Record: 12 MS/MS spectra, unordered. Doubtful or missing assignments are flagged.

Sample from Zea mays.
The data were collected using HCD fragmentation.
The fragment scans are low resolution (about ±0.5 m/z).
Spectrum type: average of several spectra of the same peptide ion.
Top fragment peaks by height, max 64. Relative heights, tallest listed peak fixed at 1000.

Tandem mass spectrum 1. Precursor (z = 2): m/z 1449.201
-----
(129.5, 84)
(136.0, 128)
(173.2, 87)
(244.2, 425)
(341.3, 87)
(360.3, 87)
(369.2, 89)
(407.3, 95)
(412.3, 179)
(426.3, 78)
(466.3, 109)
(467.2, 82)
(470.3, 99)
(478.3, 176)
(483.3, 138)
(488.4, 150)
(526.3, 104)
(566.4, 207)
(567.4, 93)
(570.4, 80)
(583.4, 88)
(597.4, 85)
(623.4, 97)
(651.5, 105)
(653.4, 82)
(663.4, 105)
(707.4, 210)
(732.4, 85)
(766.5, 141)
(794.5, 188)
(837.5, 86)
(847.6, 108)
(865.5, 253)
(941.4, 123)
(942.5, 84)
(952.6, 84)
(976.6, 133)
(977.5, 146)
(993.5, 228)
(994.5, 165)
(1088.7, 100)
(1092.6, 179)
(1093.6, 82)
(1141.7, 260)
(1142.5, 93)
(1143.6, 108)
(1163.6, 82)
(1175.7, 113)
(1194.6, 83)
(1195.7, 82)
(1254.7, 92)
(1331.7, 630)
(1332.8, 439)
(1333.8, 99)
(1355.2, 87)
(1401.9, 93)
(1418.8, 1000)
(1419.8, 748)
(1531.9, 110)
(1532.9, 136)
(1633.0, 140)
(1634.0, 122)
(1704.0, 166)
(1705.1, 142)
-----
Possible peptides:
1. SIASFYNPANEATISPAAVQASGGDAYPK [confident, 99%]
Elemental formula: C128H193N33O44
Fragment annotation:
mz,ion
1418.8,y15
1419.8,y15 isotope
1331.7,y14
1332.8,y14 isotope
244.2,y2 or a3
865.5,y9
993.5,y10
707.4,y7
794.5,y8
1092.6,y11
478.3,y4
1704.0,y18
994.5,y10 isotope
488.4,b5-H2O
1705.1,y18 isotope
766.5,y16^2 or b7-NH3
1633.0,y17
976.6,y10-NH3
1634.0,y17 isotope
1531.9,y16
847.6,y9-H2O
651.5,b6-H2O
407.3,y3
173.2,a2
341.3,b4-H2O
1194.6,b11
1093.6,y11 isotope
1163.6,y12

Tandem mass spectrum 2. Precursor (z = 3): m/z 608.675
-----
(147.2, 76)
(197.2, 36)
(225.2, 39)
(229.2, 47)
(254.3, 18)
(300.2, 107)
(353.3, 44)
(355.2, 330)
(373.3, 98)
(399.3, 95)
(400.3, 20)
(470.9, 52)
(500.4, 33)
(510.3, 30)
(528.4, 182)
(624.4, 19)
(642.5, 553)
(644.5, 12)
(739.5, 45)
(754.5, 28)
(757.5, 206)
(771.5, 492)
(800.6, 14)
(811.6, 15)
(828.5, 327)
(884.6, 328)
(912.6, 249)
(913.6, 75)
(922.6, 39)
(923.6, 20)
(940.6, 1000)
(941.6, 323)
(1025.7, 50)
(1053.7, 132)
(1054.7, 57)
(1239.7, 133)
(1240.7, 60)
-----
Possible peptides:
1. RLEELDALLEGLVEPK [confident, 99%]
Elemental formula: C81H138N20O27
Fragment annotation:
mz,ion
940.6,b8
642.5,y6
771.5,y7
355.2,y3-H2O
884.6,y8
941.6,b8 isotope
912.6,a8
528.4,b4
1239.7,b11
1053.7,b9
373.3,y3
399.3,b3
147.2,y1
1240.7,b11 isotope
1054.7,b9 isotope
470.9,b8^2
1025.7,a9
739.5,b6-NH3
922.6,b8-H2O
500.4,a4
510.3,b4-H2O
754.5,y7-NH3
400.3,b3 isotope

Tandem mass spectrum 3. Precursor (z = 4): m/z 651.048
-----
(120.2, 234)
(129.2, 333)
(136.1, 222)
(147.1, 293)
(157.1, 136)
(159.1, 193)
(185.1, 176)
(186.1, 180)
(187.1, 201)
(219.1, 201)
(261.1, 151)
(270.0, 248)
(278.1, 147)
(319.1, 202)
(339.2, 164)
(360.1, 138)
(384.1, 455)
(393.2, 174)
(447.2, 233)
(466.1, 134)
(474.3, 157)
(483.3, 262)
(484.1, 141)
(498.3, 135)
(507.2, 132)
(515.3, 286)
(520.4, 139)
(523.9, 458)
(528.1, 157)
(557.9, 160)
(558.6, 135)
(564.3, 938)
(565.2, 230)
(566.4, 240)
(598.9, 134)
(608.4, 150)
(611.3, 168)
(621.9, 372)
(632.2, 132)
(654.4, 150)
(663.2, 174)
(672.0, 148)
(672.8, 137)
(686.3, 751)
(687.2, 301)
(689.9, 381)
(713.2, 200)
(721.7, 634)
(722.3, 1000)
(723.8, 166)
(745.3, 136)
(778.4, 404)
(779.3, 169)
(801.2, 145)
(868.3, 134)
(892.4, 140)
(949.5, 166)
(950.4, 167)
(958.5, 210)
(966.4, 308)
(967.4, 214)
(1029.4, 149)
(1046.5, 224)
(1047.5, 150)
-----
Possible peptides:
1. SVEM[Oxidation]HHETM[Oxidation]QEALPGDNVGFNVK [confident, 99%]
Elemental formula: C109H169N31O39S2
Fragment annotation:
mz,ion
564.3,y5
686.3,b11^2
721.7,b12^2
523.9,y10^2
778.4,b13^2
621.9,b10^2
129.2,y1-H2O
147.1,y1
120.2,Imm-F
565.2,y5 isotope
1046.5,y10
187.1,b2
159.1,a2
663.2,y6
949.5,y9
557.9,b9^2
1047.5,y10 isotope
892.4,y8
360.1,y3
868.3,y16^2
507.2,y4

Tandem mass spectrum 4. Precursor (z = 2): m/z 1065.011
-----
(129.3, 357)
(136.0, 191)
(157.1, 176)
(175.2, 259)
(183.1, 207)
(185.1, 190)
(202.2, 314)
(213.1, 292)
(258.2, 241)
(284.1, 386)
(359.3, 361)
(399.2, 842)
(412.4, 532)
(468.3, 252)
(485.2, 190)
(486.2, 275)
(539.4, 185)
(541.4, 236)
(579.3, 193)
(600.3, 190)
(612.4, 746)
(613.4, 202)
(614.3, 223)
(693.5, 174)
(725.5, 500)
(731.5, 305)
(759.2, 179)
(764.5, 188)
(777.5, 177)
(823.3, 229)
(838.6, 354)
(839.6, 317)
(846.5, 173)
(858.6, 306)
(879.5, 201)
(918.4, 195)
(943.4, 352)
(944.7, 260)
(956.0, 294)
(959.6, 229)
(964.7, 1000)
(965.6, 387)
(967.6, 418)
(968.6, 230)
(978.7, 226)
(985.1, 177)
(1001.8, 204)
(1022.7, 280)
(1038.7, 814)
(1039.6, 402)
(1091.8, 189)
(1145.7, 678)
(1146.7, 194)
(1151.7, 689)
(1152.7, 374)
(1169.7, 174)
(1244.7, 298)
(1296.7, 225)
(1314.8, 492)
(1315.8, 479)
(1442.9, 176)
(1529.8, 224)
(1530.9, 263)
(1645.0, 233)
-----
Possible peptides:
1. SNPDADSQYLAELLAEHQK [confident, 99%]
Elemental formula: C91H141N25O34
Fragment annotation:
mz,ion
964.7,y17^2
1038.7,y9
612.4,y5
1151.7,y10
412.4,y3
725.5,y6
1314.8,y11
1315.8,y11 isotope
967.6,y8
1039.6,y9 isotope
1152.7,y10 isotope
838.6,y7
202.2,b2
858.6,y15^2
1530.9,y13 isotope
468.3,b5-NH3
258.2,y2-NH3
541.4,y4
1645.0,y14
968.6,y8 isotope
823.3,y14^2
1296.7,y11-H2O
1529.8,y13
613.4,y5 isotope
485.2,b5
600.3,b6
185.1,b2-NH3
1442.9,y12

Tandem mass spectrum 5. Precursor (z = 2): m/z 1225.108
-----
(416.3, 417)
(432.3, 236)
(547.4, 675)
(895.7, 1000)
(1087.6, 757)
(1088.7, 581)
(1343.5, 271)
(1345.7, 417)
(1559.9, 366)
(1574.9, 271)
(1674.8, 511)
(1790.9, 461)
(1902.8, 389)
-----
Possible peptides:
1. VFTVTGNRPDEETIDDLIETGK [fairly confident, 90%]
Elemental formula: C105H169N27O40
Fragment annotation:
mz,ion
895.7,b16^2
1087.6,b10
547.4,y5
1088.7,b10 isotope
1674.8,b15
1345.7,b12
416.3,y4-H2O
1902.8,b17
1559.9,b14
1574.9,y14

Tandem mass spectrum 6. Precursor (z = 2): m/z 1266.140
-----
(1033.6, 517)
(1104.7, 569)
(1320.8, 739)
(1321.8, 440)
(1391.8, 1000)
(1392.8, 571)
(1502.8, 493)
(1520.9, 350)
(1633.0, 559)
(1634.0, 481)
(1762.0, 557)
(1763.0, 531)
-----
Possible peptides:
1. SGLN[Deamidated]GIQVELQATDASEISLDEIK [tentative, 55%]
2. SGLNGIQVELQ[Deamidated]ATDASEISLDEIK [doubtful, 25%]
3. SGLNGIQ[Deamidated]VELQATDASEISLDEIK [doubtful, 5%]
Same sequence; the site is what is uncertain.
Fragment annotation for the leading candidate:
mz,ion
1391.8,y13
1320.8,y12
1392.8,y13 isotope
1104.7,y10
1633.0,y15
1762.0,y16
1763.0,y16 isotope
1033.6,y9
1502.8,y14-NH3
1634.0,y15 isotope
1321.8,y12 isotope

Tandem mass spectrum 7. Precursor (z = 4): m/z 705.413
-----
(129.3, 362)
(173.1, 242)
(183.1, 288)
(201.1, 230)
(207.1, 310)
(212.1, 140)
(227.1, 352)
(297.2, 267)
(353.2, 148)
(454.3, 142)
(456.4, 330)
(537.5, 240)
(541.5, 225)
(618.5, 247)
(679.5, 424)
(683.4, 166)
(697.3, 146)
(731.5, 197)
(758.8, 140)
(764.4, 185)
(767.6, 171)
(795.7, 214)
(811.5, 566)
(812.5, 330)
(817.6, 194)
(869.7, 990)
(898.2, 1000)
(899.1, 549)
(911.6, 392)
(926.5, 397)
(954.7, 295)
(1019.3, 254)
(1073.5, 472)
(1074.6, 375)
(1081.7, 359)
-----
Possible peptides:
1. TRKPLSVELGPGILGNIFDGIQRPLK [fairly confident, 90%]
Elemental formula: C128H216N36O35
Fragment annotation:
mz,ion
898.2,y17^2
869.7,y16^2
811.5,y7
1073.5,y9
679.5,y12^2
926.5,y8
911.6,b8
1074.6,y9 isotope
1081.7,b10
456.4,b8^2
812.5,y7 isotope
954.7,y18^2
1019.3,y19^2
618.5,b12^2
537.5,y9^2
541.5,b10^2
731.5,b14^2
764.4,b7-H2O
683.4,b6

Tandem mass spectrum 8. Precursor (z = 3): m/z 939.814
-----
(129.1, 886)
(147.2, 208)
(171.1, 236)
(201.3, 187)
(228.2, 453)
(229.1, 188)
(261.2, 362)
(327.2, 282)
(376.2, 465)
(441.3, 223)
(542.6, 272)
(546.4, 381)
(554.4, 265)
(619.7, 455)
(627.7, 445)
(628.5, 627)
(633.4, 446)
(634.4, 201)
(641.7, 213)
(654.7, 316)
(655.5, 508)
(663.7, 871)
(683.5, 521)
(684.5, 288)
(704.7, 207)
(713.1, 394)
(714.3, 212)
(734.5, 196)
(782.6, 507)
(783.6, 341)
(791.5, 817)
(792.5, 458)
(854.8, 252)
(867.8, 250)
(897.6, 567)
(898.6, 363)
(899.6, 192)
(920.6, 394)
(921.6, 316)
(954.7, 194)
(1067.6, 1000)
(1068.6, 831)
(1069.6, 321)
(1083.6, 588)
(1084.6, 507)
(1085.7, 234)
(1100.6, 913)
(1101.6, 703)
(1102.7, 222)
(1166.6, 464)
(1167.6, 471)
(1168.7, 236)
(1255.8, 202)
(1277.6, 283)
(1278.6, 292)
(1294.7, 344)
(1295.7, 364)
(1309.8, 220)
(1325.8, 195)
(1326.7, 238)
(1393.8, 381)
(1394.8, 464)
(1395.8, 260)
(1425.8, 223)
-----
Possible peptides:
1. RGQVLEVDGEK[Acetyl]AVVQ[Deamidated]VFEGTSGIDNK [fairly confident, 85%]
2. RGQ[Deamidated]VLEVDGEK[Acetyl]AVVQVFEGTSGIDNK [doubtful, 15%]
Same sequence; the site is what is uncertain.
Elemental formula: C121H197N33O44
Fragment annotation for the leading candidate:
mz,ion
1067.6,y10
129.1,a1 or y1-H2O
1068.6,y10 isotope
791.5,y8
1083.6,b10
897.6,b8
683.5,b6
1084.6,b10 isotope
782.6,b7
376.2,y3
1166.6,y11
1394.8,y13
792.5,y8 isotope
633.4,y6
920.6,y9
546.4,y5
1295.7,y12
898.6,b8 isotope
261.2,y2
1278.6,y12-NH3
684.5,b6 isotope
1277.6,y12-H2O
542.6,b10^2
554.4,b5
1395.8,y13 isotope
441.3,b4
147.2,y1
634.4,y6 isotope
734.5,y7
954.7,b9

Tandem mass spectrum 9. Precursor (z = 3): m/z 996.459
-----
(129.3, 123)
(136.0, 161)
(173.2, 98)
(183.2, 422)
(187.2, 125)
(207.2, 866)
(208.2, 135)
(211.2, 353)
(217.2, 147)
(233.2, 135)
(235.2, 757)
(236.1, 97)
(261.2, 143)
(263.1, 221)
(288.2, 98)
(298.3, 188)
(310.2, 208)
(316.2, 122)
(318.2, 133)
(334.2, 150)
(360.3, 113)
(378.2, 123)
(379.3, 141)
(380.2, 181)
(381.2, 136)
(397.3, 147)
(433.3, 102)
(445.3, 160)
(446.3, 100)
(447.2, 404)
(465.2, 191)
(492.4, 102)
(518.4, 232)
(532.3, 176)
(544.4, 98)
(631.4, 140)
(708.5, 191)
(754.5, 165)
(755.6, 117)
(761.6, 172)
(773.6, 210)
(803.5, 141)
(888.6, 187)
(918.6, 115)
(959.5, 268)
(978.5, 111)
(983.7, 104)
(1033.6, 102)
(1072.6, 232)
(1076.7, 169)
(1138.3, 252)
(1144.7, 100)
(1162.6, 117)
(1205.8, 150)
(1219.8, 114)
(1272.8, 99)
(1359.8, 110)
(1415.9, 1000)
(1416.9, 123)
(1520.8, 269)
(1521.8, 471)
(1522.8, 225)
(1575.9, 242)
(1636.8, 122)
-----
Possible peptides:
1. SFVSEYPIVSIEDPFDQ[Deamidated]DDWVHYAK [confident, 99%]
Elemental formula: C139H191N29O45
Fragment annotation:
mz,ion
207.2,a2
235.2,b2
1521.8,y12
211.2,b4^2
1138.3,y19^2
518.4,y4
1522.8,y12 isotope
773.6,b14-H2O^2
532.3,b5-H2O
761.6,y12^2
136.0,Imm-Y
334.2,b3
217.2,b2-H2O
803.5,y6
1636.8,y13
316.2,b3-H2O
1162.6,y9
918.6,y7
1219.8,y20^2
983.7,y16^2
1033.6,y8
1144.7,y9-H2O

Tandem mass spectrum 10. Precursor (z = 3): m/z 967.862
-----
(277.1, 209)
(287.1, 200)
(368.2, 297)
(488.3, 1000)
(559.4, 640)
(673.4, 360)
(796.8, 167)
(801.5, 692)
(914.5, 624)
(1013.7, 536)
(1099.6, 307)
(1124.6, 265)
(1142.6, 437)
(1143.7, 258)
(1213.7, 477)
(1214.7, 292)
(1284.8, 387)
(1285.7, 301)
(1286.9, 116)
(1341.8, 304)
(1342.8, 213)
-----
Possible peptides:
1. VGTGAPVYLAAVLEYLAAEVLELAGNAAR [fairly confident, 90%]
Elemental formula: C132H213N33O40
Fragment annotation:
mz,ion
488.3,y5
801.5,y8
559.4,y6
914.5,y9
1013.7,y10
1213.7,y12
1142.6,y11
1284.8,y13
1099.6,b12
1341.8,b14
1285.7,y13 isotope
368.2,b5-H2O
1214.7,y12 isotope
1124.6,y11-H2O
1143.7,y11 isotope
1342.8,b14 isotope
287.1,a4

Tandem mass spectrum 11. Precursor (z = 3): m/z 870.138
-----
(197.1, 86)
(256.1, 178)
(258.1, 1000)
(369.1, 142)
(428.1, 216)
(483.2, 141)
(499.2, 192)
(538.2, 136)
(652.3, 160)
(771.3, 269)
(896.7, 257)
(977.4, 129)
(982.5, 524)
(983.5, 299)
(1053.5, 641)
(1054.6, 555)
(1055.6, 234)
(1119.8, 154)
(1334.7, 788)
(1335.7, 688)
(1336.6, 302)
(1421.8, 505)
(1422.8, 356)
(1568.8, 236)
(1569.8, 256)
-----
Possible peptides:
1. SVAIEN[Deamidated]ALQLFSPALAIVDEHLTR [tentative, 60%]
2. SVAIENALQ[Deamidated]LFSPALAIVDEHLTR [doubtful, 30%]
Same sequence; the site is what is uncertain.
Fragment annotation for the leading candidate:
mz,ion
258.1,b3
1334.7,y12
1335.7,y12 isotope
1053.5,y9
982.5,y8
1421.8,y13
1422.8,y13 isotope
983.5,y8 isotope
771.3,a8
896.7,y16-H2O^2
1569.8,y14 isotope
1568.8,y14
1119.8,y20^2
977.4,b19^2

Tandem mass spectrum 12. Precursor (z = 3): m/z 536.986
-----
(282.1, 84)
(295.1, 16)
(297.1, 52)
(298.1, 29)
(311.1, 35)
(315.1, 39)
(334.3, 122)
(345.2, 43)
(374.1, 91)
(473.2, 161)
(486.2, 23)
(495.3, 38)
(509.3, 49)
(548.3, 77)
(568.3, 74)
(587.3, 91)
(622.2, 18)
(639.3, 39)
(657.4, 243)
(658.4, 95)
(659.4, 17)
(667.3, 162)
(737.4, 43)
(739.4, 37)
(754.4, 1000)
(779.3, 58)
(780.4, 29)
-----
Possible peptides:
1. VASALAATAVPALVQAR [fairly confident, 90%]
Elemental formula: C71H125N21O21
Fragment annotation:
mz,ion
754.4,y7
657.4,y6
667.3,b8-H2O or y14-H2O^2
473.2,y4
334.3,b8-H2O^2
658.4,y6 isotope
374.1,y3
568.3,y5-H2O
737.4,y7-NH3
639.3,y6-H2O
495.3,b6-H2O
311.1,b4-H2O